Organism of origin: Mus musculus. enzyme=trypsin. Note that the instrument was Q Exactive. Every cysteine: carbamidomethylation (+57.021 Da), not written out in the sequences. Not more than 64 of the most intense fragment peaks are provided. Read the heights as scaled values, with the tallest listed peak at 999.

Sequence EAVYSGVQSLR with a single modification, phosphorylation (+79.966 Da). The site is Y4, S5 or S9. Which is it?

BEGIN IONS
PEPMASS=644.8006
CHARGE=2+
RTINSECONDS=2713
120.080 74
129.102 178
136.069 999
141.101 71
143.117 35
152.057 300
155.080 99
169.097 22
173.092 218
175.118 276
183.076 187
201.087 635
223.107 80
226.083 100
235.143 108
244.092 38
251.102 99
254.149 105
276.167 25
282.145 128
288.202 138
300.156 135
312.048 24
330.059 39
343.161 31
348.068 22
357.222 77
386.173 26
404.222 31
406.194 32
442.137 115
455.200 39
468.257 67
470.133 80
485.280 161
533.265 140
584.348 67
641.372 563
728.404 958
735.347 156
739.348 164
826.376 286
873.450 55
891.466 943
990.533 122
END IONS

Looking at y3 at 455.200 and y6 at 739.348, the match is with S9, not with S5. Agreement with y3 at 455.200, y6 at 739.348 and y7 at 826.376 is found for S9 but not for Y4. Assigned site S9: EAVYSGVQS[+79.9663]LR.

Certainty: 99%
Labelled peaks:
ion	m/z
y7-H3PO4	728.404
y8-H3PO4	891.466
b2	201.087
y6-H3PO4	641.372
y7	826.376
y1	175.118
a2	173.092
b2-H2O	183.076
y6	739.348
y4-H3PO4	485.280
y2	288.202
b3	300.156
b3-H2O	282.145
y9-H3PO4	990.533
internal YS	251.102
internal YS-CO	223.107
y3-H3PO4	357.222
y5-H3PO4	584.348
y3	455.200